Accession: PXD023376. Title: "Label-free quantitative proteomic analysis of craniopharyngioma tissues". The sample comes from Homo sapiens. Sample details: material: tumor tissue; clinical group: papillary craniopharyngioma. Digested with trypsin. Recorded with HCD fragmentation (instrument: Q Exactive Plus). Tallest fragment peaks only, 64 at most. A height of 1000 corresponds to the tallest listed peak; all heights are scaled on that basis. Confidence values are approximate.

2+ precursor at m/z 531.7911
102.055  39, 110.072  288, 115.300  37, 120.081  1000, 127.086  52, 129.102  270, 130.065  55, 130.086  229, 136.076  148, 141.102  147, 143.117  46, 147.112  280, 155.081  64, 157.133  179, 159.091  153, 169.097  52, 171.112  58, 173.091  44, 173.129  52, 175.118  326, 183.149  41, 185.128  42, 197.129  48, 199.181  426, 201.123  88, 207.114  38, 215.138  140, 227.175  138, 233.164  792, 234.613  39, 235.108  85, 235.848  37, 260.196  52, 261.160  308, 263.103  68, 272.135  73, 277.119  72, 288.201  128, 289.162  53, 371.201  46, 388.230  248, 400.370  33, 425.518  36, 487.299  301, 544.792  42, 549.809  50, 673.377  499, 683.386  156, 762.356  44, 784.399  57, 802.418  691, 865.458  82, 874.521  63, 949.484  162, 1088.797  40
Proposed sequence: LFEWVVNR
Confidence: 99%
Modifications: none; Elemental formula: C51H75N13O12; Calculated monoisotopic mass: 1061.5658 Da; Precursor error: +1.7 ppm; Explained intensity: 55%; Stretches of unproven order: none
Peak assignments: 102.06 imm. E, 120.08 imm. F, 159.09 imm. W, 175.12 y1, 233.16 a2, 261.16 b2, 272.14 y2-17, 277.12 internal FE, 289.16 y2, 371.20 y3-17, 388.23 y3, 487.30 y4, 673.38 y5, 802.42 y6, 949.48 y7